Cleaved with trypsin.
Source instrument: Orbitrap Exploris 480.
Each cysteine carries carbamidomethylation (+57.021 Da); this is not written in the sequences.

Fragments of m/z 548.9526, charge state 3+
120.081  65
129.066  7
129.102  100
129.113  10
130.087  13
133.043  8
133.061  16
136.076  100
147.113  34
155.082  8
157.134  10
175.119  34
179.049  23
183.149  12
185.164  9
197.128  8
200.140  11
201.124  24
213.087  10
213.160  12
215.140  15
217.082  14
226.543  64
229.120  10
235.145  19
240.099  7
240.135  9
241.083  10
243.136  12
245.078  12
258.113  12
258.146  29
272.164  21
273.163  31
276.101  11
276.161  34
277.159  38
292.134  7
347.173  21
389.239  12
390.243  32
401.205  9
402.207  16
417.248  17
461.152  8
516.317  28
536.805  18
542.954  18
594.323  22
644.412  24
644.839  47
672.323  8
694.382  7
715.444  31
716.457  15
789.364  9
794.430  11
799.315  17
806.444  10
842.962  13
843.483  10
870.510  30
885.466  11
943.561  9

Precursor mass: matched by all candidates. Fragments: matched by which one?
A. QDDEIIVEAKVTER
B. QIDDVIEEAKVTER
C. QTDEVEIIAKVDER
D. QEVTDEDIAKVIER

D, that is, QEVTDEDIAKVIER.

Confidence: confident, 99%
Annotation: imm. R at 129.11, y1 at 175.12, b2-H2O at 240.10, b2-NH3 at 241.08, b2 at 258.11, y3 at 417.25, internal TDED at 461.15, y4 at 516.32, y9 2+ at 536.81, p-H2O 3+ at 542.95, y10 2+ at 594.32, y5 at 644.41, y11 2+ at 644.84, y12 2+ at 694.38, y6 at 715.44, b7-H2O at 799.32, y8 at 943.56